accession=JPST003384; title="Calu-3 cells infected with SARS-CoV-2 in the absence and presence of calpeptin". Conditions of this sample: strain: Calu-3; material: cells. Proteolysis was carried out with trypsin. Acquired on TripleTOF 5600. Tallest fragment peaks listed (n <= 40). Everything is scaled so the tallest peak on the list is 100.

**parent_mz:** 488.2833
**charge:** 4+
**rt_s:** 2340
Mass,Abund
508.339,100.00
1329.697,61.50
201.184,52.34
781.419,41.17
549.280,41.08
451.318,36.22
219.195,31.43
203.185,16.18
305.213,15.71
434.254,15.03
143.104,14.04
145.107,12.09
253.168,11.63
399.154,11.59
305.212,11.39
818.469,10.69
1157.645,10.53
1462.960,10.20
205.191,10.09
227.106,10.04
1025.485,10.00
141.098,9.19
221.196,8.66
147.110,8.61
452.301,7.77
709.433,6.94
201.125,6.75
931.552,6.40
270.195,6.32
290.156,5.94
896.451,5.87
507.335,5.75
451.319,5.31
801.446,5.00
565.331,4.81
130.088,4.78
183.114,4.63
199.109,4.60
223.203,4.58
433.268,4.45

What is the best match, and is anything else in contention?
1) (+304.21)-EDLRLPEGDLGK(+304.21), probability 99%

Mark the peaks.
270.195	internal-LR
305.212	cleaved tag
399.154	internal-PEGD
434.254	b1
451.318	y1
508.339	y2
549.280	b2
801.446	b4-NH3
818.469	b4
931.552	b5
1157.645	b7
1329.697	b9

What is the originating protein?
Eukaryotic translation initiation factor 5A-1 (EIF5A, P63241), residues 110 to 121; the same sequence is also encoded elsewhere (other genes: 1).

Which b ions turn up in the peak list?
b1, b2, b4, b5, b7 and b9.

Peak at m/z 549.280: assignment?
That peak, m/z 549.280, is b2: the first 2 residues (ED), charge 1+.